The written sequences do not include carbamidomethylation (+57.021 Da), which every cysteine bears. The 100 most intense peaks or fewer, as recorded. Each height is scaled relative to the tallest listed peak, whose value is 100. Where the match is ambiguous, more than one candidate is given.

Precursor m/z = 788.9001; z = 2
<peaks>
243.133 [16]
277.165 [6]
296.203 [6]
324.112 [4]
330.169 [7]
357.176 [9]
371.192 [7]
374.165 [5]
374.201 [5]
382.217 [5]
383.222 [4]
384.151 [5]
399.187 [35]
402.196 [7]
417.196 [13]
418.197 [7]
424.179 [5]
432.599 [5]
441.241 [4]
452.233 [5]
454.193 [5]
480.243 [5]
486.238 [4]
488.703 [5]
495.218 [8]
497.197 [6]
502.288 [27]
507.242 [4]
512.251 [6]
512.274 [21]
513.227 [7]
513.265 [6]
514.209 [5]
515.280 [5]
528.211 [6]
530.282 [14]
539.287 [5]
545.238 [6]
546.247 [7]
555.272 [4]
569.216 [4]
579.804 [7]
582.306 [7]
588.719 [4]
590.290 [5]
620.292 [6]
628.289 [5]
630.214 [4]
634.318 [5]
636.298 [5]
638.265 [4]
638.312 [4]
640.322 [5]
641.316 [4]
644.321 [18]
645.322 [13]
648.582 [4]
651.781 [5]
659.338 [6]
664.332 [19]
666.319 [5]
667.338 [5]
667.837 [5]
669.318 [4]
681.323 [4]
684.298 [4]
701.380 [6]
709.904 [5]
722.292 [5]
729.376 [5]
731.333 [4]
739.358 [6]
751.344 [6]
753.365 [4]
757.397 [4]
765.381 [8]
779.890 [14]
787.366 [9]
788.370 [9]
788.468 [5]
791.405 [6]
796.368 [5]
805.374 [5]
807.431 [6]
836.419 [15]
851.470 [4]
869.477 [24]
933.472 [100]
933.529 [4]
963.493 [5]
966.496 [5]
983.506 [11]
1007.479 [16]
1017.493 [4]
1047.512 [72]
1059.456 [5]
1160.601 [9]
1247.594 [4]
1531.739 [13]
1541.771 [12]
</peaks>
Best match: IESSINPATGM(+15.99)ALEK [99%]
Mods: oxidation on M11
Elemental formula: C66H113N17O25S
Precursor error: +2.7 ppm
Bonds covered: 8 of 14
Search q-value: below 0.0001
Source protein: Siroheme biosynthesis protein met8 (met8, O14172)
Species: Schizosaccharomyces pombe
Neutral mass: 1575.786 Da
Peak assignments: y6 at 664.332 | y7 at 765.381 | y8 at 836.419 | y9 at 933.472 | y10 at 1047.512 | y11 at 1160.601 | y13 2+ at 667.837 | b2 at 243.133 | b3 at 330.169 | b4 at 417.196 | b5 at 530.282 | b6 at 644.321 | y5-NH3 at 590.290 | y7-CH4SO at 701.380 | y9-CH4SO at 869.477 | b4-H2O at 399.187 | b5-H2O at 512.274 | a5 at 502.288 | precursor-H2O 2+ at 779.890 | int SSIN at 402.196 | int PATGM(+15.99)A at 545.238 | b4 M+1 at 418.197 | b6 M+1 at 645.322

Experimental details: The sample was taken from Schizosaccharomyces pombe 927. Sample conditions: material: mitochondria; extract: anti-cMyc immunoprecipitate. Proteolysis: trypsin. Tandem mass spectra were obtained on timsTOF Pro.